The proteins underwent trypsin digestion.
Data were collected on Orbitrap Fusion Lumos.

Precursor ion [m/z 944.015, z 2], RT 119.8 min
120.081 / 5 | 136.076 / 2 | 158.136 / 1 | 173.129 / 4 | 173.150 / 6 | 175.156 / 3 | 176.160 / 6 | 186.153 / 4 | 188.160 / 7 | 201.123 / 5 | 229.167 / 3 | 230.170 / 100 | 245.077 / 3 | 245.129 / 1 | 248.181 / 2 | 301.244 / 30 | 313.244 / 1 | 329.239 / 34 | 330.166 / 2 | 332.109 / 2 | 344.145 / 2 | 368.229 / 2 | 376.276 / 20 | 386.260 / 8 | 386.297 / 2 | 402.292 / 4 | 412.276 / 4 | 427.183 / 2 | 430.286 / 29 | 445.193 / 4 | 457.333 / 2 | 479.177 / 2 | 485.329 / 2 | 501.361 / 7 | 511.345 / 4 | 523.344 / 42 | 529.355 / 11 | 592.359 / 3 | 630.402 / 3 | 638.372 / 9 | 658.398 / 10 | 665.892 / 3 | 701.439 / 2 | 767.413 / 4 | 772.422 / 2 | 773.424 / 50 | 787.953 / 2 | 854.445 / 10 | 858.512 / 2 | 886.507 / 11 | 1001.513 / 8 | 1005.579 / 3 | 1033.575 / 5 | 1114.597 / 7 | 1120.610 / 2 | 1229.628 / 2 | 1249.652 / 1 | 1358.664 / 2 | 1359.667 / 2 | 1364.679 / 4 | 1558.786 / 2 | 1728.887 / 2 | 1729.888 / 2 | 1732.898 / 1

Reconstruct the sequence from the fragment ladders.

Charge 2+ and m/z 944.015 put the neutral mass of the precursor at 1886.015 Da.

Stepping through the y ions from the C-terminus, beginning from water plus a proton (19.018):
y1 376.276: +357.258 = K(+229.16)
y2 523.344: +147.068 = F
y3 638.372: +115.028 = D
y4 767.413: +129.041 = E
y5 854.445: +87.032 = S
y6 1001.513: +147.068 = F
y7 1114.597: +113.084 = L/I
y8 1229.628: +115.031 = D
y9 1358.664: +129.036 = E
y11 1558.786: +200.122 = a gap that fits L/I + S, or T + V (order open)
How far from the last y ion to MH+? 328.24 = V with the terminal +229.16

The b series is read from the N-terminus and starts from a proton (1.007):
b1 329.239: +328.232 = V with the terminal +229.16
b2 430.286: +101.047 = T
b3 529.355: +99.069 = V
b4 658.398: +129.043 = E
b5 773.424: +115.026 = D
b6 886.507: +113.083 = L/I
b7 1033.575: +147.068 = F
b8 1120.610: +87.035 = S
b9 1249.652: +129.042 = E
b10 1364.679: +115.027 = D
Difference between MH+ less water and the last b ion: 504.33 = a gap that fits F + K(+229.16) (order open)

[+229.1629]-VTVEDLFSEDFK[+229.1629], calculated mass 1886.008 Da, is the peptide that was matched. The ladders do not distinguish L from I.

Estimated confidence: almost certain, 99%
Fragment annotation: {"y1": 376.28, "y2": 523.34, "y3": 638.37, "y4": 767.41, "y5": 854.45, "y6": 1001.51, "y7": 1114.60, "y8": 1229.63, "y9": 1358.66, "y11": 1558.79, "b1": 329.24, "b2": 430.29, "b3": 529.36, "b4": 658.40, "b5": 773.42, "b6": 886.51, "b7": 1033.58, "b8": 1120.61, "b9": 1249.65, "b10": 1364.68, "b2-H2O": 412.28, "b3-H2O": 511.35, "a1": 301.24, "a2": 402.29, "a3": 501.36, "a4": 630.40, "a6": 858.51, "a7": 1005.58, "int. TV-CO": 173.13, "int. TV": 201.12, "int. ED": 245.08, "int. TVE": 330.17, "int. SED": 332.11, "int. VED": 344.15, "int. TVED": 445.19, "int. FSED": 479.18, "immonium F": 120.08, "tag ion": 230.17, "y9 iso1": 1359.67}